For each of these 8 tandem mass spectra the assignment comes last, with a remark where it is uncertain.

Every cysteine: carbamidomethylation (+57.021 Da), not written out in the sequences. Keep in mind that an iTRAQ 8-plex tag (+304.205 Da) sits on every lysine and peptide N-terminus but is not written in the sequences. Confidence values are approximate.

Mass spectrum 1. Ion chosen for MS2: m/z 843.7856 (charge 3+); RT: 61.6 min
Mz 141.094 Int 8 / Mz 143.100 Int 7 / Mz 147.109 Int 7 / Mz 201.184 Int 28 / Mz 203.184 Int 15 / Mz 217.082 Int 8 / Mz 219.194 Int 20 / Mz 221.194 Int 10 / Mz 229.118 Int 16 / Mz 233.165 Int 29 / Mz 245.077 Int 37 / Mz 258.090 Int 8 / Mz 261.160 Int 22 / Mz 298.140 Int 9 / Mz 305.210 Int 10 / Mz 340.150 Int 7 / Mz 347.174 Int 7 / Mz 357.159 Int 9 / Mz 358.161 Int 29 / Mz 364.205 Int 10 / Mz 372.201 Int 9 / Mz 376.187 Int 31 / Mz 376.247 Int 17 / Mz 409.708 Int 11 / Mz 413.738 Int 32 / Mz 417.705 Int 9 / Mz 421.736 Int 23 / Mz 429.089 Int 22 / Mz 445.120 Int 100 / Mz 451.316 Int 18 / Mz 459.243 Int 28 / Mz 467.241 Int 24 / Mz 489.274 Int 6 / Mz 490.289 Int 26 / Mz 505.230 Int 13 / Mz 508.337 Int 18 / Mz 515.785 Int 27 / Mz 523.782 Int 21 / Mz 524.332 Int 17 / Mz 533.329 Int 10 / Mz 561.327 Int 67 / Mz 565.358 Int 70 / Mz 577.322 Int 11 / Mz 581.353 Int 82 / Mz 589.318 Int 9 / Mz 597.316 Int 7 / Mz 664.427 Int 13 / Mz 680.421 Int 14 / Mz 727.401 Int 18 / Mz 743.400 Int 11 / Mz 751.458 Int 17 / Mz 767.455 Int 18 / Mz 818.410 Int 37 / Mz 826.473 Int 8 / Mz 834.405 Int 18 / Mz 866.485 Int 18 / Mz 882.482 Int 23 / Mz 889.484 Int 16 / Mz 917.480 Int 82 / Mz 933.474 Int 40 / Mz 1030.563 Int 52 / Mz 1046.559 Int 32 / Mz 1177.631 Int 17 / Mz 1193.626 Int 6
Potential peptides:
1. ANAP(+15.99)CVIFIDELDSVGGK | 0.25
2. other | 0.75
Fragment annotation: 305.210 [whole tag], 340.150 [int. IDE-H2O], 358.161 [int. IDE], 376.187 [int. FID], 376.247 [b1], 451.316 [y1], 489.274 [int. IFID], 490.289 [b2], 505.230 [int. FIDE], 508.337 [y2], 533.329 [a3], 561.327 [b3], 565.358 [y3], 664.427 [y4], 751.458 [y5], 834.405 [b5], 866.485 [y6], 933.474 [b6], 1046.559 [b7], 1193.626 [b8]

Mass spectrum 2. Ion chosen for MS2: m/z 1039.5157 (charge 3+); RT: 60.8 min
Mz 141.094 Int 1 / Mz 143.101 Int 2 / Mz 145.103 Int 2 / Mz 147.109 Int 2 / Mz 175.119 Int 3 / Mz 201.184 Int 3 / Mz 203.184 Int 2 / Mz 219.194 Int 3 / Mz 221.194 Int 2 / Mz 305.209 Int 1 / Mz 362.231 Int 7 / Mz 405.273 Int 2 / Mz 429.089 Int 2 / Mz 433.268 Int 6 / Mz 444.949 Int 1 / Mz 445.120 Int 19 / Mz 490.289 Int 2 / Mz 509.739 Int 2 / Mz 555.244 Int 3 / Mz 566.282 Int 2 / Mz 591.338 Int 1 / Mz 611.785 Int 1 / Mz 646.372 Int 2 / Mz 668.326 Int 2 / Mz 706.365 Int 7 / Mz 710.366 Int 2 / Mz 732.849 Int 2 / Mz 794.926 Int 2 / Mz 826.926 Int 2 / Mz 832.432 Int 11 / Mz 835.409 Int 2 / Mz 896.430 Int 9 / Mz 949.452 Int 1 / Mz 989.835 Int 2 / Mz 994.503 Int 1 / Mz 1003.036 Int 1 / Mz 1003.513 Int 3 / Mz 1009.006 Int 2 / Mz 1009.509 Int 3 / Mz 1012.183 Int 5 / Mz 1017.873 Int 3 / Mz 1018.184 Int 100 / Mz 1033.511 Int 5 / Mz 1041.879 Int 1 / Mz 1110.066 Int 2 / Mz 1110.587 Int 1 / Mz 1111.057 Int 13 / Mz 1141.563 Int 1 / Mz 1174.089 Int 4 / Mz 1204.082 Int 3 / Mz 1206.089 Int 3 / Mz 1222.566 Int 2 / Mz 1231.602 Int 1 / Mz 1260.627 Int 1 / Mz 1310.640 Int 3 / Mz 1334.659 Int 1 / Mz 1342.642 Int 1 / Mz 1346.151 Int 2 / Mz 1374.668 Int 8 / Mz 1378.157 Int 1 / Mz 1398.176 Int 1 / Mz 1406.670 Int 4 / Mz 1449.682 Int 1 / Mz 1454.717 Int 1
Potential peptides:
1. GAGTDENCLIEILASRTN(+0.98)GEIFQM(+15.99)R | 0.90
Share of listed intensity explained: 69% | Residues the ladder does not order: C8-L9, I10-E11, I12-N18, G19-E20, F22-Q23
Fragment annotation: 175.119 [y1], 305.209 [whole tag], 362.231 [b1], 405.273 [a2], 433.268 [b2], 490.289 [b3], 591.338 [b4], 646.372 [y5-CH4SO], 706.365 [b5], 710.366 [y5], 794.926 [y14-CH4SO++], 826.926 [y14++], 832.432 [y7-CH4SO], 835.409 [b6], 896.430 [y7], 949.452 [b7], 994.503 [b16-NH3++], 1018.184 [prec-CH4SO+++], 1033.511 [prec-H2O+++], 1111.057 [b18++], 1141.563 [y19++], 1174.089 [y20-CH4SO++], 1204.082 [b20++], 1206.089 [y20++], 1222.566 [b9], 1260.627 [b21++], 1310.640 [y23-CH4SO++], 1342.642 [y23++], 1346.151 [y24-CH4SO++], 1378.157 [y24++], 1398.176 [b23++]

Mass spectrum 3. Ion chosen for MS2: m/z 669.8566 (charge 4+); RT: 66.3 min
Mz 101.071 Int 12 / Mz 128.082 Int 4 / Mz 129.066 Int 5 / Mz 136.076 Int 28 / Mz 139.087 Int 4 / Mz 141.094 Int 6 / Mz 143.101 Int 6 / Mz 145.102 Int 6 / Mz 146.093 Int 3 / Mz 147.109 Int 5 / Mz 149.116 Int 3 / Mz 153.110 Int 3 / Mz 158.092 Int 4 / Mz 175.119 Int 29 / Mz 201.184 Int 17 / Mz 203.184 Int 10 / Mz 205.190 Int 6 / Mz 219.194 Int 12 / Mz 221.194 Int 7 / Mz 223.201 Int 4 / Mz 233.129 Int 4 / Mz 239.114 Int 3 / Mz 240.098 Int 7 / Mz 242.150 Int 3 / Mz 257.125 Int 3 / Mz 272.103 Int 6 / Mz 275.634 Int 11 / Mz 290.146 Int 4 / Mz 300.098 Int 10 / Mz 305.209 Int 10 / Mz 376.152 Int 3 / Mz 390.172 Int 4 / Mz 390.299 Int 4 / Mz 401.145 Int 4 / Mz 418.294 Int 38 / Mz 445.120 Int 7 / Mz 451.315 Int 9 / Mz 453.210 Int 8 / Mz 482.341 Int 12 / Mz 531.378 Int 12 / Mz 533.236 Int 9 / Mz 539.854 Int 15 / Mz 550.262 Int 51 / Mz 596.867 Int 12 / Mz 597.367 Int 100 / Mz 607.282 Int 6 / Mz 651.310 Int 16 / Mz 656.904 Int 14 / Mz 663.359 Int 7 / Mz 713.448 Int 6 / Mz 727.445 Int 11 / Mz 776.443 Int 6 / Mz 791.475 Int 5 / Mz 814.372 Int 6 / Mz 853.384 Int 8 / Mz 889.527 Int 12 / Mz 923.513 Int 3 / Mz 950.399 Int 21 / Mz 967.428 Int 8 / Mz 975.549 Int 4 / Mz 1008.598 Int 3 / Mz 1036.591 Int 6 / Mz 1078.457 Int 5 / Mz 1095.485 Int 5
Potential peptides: unidentified

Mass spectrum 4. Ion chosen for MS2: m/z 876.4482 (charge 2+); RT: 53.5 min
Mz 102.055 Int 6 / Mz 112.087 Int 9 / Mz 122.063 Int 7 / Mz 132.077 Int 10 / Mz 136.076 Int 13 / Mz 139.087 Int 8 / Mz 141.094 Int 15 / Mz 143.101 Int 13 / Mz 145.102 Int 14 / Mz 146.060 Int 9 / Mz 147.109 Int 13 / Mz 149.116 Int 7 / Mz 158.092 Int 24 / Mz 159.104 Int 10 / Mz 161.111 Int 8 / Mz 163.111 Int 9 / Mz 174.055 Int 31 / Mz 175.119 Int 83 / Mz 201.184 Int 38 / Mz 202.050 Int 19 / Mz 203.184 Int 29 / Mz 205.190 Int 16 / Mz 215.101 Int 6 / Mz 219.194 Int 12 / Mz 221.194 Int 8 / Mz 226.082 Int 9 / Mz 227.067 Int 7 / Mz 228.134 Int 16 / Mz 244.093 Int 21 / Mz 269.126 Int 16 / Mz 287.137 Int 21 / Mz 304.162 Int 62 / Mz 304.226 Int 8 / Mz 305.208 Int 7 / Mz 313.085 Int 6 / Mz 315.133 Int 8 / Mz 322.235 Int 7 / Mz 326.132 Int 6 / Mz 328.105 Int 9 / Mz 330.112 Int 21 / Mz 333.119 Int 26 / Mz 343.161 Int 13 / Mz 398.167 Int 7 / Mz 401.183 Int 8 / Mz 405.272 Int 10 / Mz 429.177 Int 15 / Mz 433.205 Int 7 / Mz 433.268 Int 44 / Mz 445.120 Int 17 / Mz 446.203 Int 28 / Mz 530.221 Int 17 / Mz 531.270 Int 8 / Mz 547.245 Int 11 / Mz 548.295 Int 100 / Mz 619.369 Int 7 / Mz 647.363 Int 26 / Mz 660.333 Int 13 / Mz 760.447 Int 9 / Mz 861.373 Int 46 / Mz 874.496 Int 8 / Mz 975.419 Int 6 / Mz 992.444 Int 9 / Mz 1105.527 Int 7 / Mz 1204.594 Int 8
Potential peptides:
1. QDVLNW(+31.99)LNEER | 0.90
Share of listed intensity explained: 60% | Residues the ladder does not order: none
Fragment annotation: 102.055 [imm E], 112.087 [imm R-NH3], 158.092 [y1-NH3], 175.119 [y1], 215.101 [int. DV], 226.082 [int. NE-H2O], 228.134 [int. LN], 244.093 [int. NE], 287.137 [y2-NH3], 304.162 [y2], 305.208 [whole tag], 333.119 [int. NW(+31.99)], 405.272 [a1], 433.205 [y3], 433.268 [b1], 446.203 [int. LNW(+31.99)], 530.221 [y4-NH3], 531.270 [b2-NH3], 547.245 [y4], 548.295 [b2], 619.369 [a3], 647.363 [b3], 660.333 [y5], 760.447 [b4], 861.373 [y6-NH3], 874.496 [b5], 975.419 [y7-NH3], 992.444 [y7], 1105.527 [y8], 1204.594 [y9]

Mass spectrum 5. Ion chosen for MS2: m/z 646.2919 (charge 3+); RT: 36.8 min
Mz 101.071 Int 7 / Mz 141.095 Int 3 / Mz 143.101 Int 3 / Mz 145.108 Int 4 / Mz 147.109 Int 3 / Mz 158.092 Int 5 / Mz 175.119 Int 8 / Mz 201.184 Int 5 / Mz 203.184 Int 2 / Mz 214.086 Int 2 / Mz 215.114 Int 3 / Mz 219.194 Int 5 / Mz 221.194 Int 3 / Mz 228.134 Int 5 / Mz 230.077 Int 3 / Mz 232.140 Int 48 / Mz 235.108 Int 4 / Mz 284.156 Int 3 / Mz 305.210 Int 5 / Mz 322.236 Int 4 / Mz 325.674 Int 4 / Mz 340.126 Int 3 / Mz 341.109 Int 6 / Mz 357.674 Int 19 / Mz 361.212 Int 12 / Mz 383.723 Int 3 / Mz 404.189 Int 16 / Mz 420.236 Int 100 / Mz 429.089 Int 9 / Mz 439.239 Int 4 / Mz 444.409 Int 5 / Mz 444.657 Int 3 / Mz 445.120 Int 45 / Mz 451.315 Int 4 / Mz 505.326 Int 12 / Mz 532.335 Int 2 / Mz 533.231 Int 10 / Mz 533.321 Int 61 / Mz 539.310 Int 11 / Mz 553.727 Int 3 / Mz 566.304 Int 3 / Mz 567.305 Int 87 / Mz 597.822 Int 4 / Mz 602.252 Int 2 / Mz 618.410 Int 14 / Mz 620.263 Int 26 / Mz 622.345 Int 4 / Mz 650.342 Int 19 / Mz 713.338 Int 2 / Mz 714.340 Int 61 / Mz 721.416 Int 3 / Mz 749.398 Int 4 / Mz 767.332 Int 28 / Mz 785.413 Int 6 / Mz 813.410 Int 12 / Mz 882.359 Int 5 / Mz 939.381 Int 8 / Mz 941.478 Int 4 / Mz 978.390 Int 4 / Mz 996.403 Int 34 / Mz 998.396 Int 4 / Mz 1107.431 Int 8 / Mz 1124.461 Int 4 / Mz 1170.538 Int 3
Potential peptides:
1. DFM(+15.99)VQGGDFSEGN(+0.98)GR | 0.99
Share of listed intensity explained: 67% | Residues the ladder does not order: G12-N13
Fragment annotation: 101.071 [imm Q], 158.092 [y1-NH3], 175.119 [y1], 215.114 [y2-NH3], 228.134 [int. VQ], 230.077 [int. GGD], 232.140 [y2], 235.108 [int. FS], 305.210 [whole tag], 404.189 [y4], 420.236 [b1], 533.231 [y5], 539.310 [a2], 553.727 [y11-H2O++], 567.305 [b2], 602.252 [y6-H2O], 620.263 [y6], 650.342 [b3-CH4SO], 714.340 [b3], 767.332 [y7], 785.413 [a4], 813.410 [b4], 882.359 [y8], 939.381 [y9], 941.478 [b5], 978.390 [y10-H2O], 996.403 [y10], 1107.431 [y11-NH3], 1124.461 [y11], 1170.538 [b8]

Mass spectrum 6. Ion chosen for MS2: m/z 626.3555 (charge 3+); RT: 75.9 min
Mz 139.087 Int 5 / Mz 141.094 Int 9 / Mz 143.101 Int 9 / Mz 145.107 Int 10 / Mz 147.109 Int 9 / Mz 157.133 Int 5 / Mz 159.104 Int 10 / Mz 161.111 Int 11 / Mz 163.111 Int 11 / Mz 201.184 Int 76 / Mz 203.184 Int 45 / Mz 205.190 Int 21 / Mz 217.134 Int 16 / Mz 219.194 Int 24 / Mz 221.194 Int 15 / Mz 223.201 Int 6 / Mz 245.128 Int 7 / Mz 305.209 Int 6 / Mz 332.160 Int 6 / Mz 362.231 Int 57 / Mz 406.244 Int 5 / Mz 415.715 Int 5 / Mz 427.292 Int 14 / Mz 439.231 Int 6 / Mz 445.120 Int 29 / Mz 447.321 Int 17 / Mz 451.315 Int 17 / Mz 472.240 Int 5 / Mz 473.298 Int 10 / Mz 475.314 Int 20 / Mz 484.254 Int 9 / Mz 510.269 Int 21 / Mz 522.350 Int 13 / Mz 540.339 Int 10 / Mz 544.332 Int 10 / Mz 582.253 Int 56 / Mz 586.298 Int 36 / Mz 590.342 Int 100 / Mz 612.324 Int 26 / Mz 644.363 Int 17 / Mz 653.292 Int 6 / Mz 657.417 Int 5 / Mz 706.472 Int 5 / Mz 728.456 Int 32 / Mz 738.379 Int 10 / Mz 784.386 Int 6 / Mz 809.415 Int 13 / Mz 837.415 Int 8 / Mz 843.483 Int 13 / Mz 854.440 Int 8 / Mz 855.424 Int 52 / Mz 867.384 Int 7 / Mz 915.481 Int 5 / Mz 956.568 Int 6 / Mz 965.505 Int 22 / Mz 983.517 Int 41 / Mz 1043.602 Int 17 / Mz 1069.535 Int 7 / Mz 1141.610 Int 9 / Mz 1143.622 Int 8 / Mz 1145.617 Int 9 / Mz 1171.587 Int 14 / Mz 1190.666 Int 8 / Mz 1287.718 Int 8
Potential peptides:
1. GIDPFSLDALAK with a sodium ion in place of a proton (+21.982 Da) (unlocalised) | 0.90
Fragment annotation: 305.209 [whole tag], 332.160 [int. PFS], 362.231 [b1], 447.321 [a2], 451.315 [y1], 475.314 [b2], 522.350 [y2], 582.253 [int. PFSLD(+21.98)], 590.342 [b3], 644.363 [y9++], 653.292 [int. PFSLD(+21.98)A], 706.472 [y4], 843.483 [y5], 956.568 [y6], 1043.602 [y7], 1171.587 [b8], 1190.666 [y8], 1287.718 [y9]

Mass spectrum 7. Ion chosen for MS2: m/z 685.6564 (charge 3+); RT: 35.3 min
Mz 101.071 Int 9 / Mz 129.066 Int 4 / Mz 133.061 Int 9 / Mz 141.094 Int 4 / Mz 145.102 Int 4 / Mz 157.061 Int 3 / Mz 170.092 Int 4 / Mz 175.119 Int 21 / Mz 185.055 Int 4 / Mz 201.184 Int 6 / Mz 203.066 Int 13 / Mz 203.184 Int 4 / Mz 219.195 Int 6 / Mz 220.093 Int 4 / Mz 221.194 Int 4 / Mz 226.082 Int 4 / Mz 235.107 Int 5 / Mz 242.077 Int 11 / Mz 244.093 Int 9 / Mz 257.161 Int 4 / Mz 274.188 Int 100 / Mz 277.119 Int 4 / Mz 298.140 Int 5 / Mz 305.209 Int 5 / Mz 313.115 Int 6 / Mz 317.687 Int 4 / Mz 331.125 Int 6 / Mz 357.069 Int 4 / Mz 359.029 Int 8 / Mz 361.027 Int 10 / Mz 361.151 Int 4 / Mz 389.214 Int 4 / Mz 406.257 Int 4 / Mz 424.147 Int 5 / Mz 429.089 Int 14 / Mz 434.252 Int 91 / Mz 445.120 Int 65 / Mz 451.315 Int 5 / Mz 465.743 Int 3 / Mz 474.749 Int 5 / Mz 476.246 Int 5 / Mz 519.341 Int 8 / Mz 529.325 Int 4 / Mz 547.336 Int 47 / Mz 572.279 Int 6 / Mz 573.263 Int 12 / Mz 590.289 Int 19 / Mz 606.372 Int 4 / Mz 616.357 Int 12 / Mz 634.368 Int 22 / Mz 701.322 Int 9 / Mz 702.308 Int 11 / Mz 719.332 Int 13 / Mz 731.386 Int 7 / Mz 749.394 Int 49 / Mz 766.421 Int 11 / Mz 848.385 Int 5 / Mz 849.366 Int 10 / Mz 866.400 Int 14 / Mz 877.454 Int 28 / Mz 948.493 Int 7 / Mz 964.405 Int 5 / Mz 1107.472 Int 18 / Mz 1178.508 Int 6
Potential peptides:
1. ELSDQAGS(-18.01)DFENSDVR | 0.65
2. ELSDQAGSD(-18.01)FENSDVR | 0.20
Fragment annotation for the leading candidate: 101.071 [imm Q], 129.066 [int. AG], 157.061 [int. S(-18.01)D-CO], 175.119 [y1], 185.055 [int. S(-18.01)D], 203.066 [int. SD], 242.077 [int. GS(-18.01)D], 244.093 [int. DQ], 257.161 [y2-NH3], 274.188 [y2], 277.119 [int. FE], 305.209 [whole tag], 313.115 [int. AGS(-18.01)D], 331.125 [int. SDQ], 389.214 [y3], 406.257 [a1], 434.252 [b1], 476.246 [y4], 519.341 [a2], 529.325 [b2-H2O], 547.336 [b2], 572.279 [y5-H2O], 573.263 [y5-NH3], 590.289 [y5], 606.372 [a3], 616.357 [b3-H2O], 634.368 [b3], 701.322 [y6-H2O], 702.308 [y6-NH3], 719.332 [y6], 731.386 [b4-H2O], 749.394 [b4], 848.385 [y7-H2O], 849.366 [y7-NH3], 866.400 [y7], 877.454 [b5], 948.493 [b6], 964.405 [y8-NH3], 1107.472 [y10], 1178.508 [y11]

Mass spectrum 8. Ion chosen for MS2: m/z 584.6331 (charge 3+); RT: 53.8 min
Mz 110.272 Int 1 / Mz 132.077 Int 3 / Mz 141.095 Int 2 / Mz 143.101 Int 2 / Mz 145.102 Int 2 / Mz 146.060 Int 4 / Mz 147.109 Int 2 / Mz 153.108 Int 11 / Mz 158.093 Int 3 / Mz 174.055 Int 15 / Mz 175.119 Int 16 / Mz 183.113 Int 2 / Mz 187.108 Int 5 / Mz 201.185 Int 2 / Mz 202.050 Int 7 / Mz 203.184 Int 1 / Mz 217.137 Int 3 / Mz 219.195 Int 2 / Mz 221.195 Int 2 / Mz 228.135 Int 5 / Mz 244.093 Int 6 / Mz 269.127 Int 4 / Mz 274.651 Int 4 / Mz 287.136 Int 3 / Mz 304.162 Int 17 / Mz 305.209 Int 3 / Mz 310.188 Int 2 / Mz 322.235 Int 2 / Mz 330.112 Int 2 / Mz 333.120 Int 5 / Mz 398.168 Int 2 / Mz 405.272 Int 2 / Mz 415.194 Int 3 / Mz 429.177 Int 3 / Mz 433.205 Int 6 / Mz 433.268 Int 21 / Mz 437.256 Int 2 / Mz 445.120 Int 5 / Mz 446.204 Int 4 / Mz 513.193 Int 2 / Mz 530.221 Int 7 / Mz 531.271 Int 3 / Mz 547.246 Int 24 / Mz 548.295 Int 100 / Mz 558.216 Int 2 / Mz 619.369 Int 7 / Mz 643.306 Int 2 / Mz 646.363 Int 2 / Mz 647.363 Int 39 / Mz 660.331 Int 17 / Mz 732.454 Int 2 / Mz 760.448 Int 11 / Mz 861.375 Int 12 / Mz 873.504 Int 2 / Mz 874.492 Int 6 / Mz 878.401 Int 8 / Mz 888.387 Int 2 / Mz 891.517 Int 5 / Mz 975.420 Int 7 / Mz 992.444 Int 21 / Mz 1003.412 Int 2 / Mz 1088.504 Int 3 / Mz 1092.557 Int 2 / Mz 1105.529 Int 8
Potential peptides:
1. QDVLNW(+31.99)LNEER | 0.90
Share of listed intensity explained: 78% | Residues the ladder does not order: none
Fragment annotation: 158.093 [y1-NH3], 175.119 [y1], 228.135 [int. LN], 244.093 [int. NE], 287.136 [y2-NH3], 304.162 [y2], 305.209 [whole tag], 333.120 [int. NW(+31.99)], 405.272 [a1], 415.194 [y3-H2O], 433.205 [y3], 433.268 [b1], 446.204 [int. LNW(+31.99)], 530.221 [y4-NH3], 531.271 [b2-NH3], 547.246 [y4], 548.295 [b2], 619.369 [a3], 643.306 [y5-NH3], 647.363 [b3], 660.331 [y5], 732.454 [a4], 760.448 [b4], 861.375 [y6-NH3], 874.492 [b5], 878.401 [y6], 975.420 [y7-NH3], 992.444 [y7], 1088.504 [y8-NH3], 1092.557 [b6], 1105.529 [y8]

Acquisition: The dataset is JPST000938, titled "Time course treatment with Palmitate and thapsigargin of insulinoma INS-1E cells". Sample origin: Rattus rattus. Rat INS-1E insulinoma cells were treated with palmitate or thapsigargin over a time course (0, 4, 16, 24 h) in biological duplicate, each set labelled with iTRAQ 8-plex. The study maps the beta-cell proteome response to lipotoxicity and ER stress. Peptides were produced with trypsin as the protease. Which instrument and fragmentation? LTQ Orbitrap Velos and HCD.